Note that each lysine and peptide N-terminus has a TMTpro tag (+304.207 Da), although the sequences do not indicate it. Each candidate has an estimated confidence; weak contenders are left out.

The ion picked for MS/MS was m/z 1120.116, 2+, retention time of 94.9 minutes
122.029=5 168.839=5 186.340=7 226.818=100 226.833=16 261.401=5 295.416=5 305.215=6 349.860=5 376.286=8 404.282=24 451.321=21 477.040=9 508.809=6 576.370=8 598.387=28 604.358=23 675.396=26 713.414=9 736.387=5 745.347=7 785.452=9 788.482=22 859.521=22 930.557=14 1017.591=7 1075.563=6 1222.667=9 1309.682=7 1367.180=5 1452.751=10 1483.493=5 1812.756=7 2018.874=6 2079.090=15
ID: VAEAIAASFGSFADFK (0.99)
Modified residues: only the fixed ones
Monoisotopic mass: 2238.2182 Da
Cleavages seen: 11 of 15
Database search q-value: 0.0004
Neutral mass: 2238.217 Da
Order not fixed by the main ion series: A2-E3, G10-A13
Assignments:
122.029=5[?] 168.839=5[?] 186.340=7[?] 226.818=100[?] 226.833=16[?] 261.401=5[?] 295.416=5[?] 305.215=6[intact tag] 349.860=5[?] 376.286=8[a1] 404.282=24[b1] 451.321=21[y1] 477.040=9[?] 508.809=6[?] 576.370=8[a3] 598.387=28[y2] 604.358=23[b3] 675.396=26[b4] 713.414=9[y3] 736.387=5[?] 745.347=7[?] 785.452=9[?] 788.482=22[b5] 859.521=22[b6] 930.557=14[b7] 1017.591=7[b8] 1075.563=6[y7] 1222.667=9[?] 1309.682=7[y9] 1367.180=5[?] 1452.751=10[?] 1483.493=5[?] 1812.756=7[?] 2018.874=6[?] 2079.090=15[?]

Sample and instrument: Proteolysis was carried out with trypsin. Spectrometer: Orbitrap Fusion Lumos.